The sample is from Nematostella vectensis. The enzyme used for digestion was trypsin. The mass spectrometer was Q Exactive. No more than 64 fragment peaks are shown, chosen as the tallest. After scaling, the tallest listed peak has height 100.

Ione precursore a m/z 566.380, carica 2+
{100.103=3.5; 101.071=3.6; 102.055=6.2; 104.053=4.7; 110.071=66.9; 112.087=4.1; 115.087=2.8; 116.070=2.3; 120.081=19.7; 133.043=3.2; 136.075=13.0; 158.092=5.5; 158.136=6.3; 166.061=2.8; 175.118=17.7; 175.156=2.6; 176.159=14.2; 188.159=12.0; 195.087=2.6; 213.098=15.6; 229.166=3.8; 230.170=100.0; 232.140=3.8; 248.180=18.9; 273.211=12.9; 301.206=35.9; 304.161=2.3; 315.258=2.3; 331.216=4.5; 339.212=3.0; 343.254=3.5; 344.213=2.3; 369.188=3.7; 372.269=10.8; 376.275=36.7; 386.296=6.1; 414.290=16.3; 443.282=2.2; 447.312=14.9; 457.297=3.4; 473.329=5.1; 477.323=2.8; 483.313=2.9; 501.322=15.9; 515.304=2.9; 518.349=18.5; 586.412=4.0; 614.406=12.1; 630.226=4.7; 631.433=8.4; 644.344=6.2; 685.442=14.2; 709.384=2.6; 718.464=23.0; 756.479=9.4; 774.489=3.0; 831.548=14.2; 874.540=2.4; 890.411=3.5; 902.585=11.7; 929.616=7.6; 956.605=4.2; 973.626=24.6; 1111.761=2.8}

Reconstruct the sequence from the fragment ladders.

Precursor at m/z 566.380 and 2+, hence neutral mass 1130.745 Da.

The y series is read from the C-terminus and starts from water plus a proton (19.018):
y1 376.275: +357.257 = K(+229.16)
y2 447.312: +71.037 = A
y3 518.349: +71.037 = A
y4 631.433: +113.084 = L/I
y5 718.464: +87.031 = S
y6 831.548: +113.084 = L/I
Remainder from the last y ion to MH+: 300.20 = A with the terminal +229.16

b series, N-terminal residue first, counted from a proton (1.007):
b1 301.206: +300.199 = A with the terminal +229.16
b2 414.290: +113.084 = L/I
b3 501.322: +87.032 = S
b4 614.406: +113.084 = L/I
b5 685.442: +71.036 = A
b6 756.479: +71.037 = A
Spacing between the final b ion and MH+ minus water: 357.26 = K(+229.16)

Result: [+229.1629]-AISLAAK[+229.1629], 1130.743 Da (calculated). Telling L from I takes more than these masses.

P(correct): 90%
Competing matches: [+229.1629]-ALSLAAK[+229.1629] (confidence 5%)
Annotated peaks (best match):
230.17 → tag ion
273.21 → a1
301.21 → b1
376.28 → y1
386.30 → a2
414.29 → b2
447.31 → y2
473.33 → a3
483.31 → b3-H2O
501.32 → b3
518.35 → y3
586.41 → a4
614.41 → b4
631.43 → y4
685.44 → b5
718.46 → y5
756.48 → b6
831.55 → y6